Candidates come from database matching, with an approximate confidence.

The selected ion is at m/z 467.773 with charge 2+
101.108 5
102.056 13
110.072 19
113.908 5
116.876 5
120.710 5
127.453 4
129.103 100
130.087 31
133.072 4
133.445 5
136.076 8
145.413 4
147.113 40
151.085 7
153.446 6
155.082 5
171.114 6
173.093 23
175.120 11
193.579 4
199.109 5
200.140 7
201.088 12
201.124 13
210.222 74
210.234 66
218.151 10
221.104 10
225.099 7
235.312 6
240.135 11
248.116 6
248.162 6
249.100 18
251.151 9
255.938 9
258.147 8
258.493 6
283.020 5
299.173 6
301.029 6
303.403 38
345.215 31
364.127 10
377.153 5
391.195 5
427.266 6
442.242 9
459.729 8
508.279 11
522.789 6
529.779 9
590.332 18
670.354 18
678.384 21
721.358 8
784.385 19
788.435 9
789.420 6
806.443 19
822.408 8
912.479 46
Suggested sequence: KQAVYPTK, near certain, 99%
Molecular formula: C43H71N11O12 | Share of listed intensity explained: 37% | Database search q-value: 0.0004 | Precursor neutral mass: 933.531 Da | Order not shown by the fragments: A3-V4
What each peak is:
- a_1, 101.108
- y_1-H2O, 129.103
- y_1-NH3, 130.087
- imm. Y, 136.076
- y_1, 147.113
- b_2-NH3, 240.135
- y_2, 248.162
- QAV internal, 299.173
- y_3, 345.215
- b_4, 427.266
- y_4, 508.279
- b_5, 590.332
- b_6-NH3, 670.354
- y_6, 678.384
- b_7, 788.435
- y_7-NH3, 789.420
- y_7, 806.443

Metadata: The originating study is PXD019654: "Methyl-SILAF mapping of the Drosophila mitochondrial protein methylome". The specimen is from Drosophila melanogaster. The proteins underwent trypsin digestion. The technique used to fragment the peptides was HCD.